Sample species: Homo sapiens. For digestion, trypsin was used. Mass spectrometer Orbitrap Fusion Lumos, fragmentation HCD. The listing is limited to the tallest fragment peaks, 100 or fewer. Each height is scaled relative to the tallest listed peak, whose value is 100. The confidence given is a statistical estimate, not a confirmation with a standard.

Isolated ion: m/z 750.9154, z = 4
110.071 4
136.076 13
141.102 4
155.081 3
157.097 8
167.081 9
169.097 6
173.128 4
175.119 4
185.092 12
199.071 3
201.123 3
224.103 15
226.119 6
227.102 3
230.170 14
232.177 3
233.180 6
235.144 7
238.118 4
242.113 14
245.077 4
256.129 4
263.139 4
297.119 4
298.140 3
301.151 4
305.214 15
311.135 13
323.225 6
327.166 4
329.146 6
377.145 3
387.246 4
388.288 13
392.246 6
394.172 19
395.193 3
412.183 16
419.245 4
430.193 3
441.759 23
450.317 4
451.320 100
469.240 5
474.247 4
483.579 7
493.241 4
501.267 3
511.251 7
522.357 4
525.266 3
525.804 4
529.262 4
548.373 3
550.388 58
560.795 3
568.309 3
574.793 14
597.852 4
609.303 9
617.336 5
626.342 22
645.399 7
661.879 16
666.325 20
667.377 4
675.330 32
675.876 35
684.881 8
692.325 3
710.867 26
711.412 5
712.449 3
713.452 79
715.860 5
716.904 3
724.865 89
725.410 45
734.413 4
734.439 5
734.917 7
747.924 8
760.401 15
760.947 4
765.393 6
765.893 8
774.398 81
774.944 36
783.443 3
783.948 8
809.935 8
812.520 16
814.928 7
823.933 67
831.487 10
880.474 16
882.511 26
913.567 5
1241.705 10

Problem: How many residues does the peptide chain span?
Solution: 23 residues.

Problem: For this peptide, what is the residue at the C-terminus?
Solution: Lysine, i.e. K.

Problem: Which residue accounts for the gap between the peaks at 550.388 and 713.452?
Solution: The gap amounts to 163.064; the matching residue is tyrosine (Y) at residue mass 163.063.

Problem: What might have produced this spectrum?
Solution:
  (+304.21)-SPRPAS(+79.97)PASNVVVLPSGSTVYVK(+304.21) (0.99)

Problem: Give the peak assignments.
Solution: imm(Y) = 136.076, int PA-CO = 141.102, int PS-CO = 157.097, int PS-H2O = 167.081, int PA = 169.097, int TV-CO = 173.128, int PS = 185.092, int TV = 201.123, int PSG-H2O = 224.103, int VY-CO = 235.144, int PAS-H2O = 238.118, int PSG = 242.113, int PAS = 256.129, int VY = 263.139, int SNV = 301.151, intact tag = 305.214, int PSGS = 329.146, b1 = 392.246, int PSGST = 430.193, b6-H3PO4^2 = 441.759, y1 = 451.320, int PASNV = 469.240, b8-H3PO4^2 = 525.804, int PSGSTV = 529.262, y2 = 550.388, int PASNVV = 568.309, b8^2 = 574.793, b9-H2O^2 = 609.303, b10-H3PO4^2 = 626.342, b3 = 645.399, b10-H2O^2 = 666.325, b10^2 = 675.330, b11-H3PO4^2 = 675.876, y3 = 713.452, b11-H2O^2 = 715.860, b11^2 = 724.865, b12-H3PO4^2 = 725.410, b12-H2O^2 = 765.393, b12-H2O^2 M+1 = 765.893, b12^2 = 774.398, b13-H3PO4^2 = 774.944, y4 = 812.520, b13-H2O^2 = 814.928, b13^2 = 823.933, b14-H3PO4^2 = 831.487, b14^2 = 880.474, b6-H3PO4 = 882.511, y5 = 913.567, y9 = 1241.705

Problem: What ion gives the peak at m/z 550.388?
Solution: The ion y2 gives the peak at m/z 550.388; it corresponds to the last 2 residues (VK), charge 1+.

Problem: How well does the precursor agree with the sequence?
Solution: The theoretical m/z is 750.9158, which gives an error of -0.6 ppm.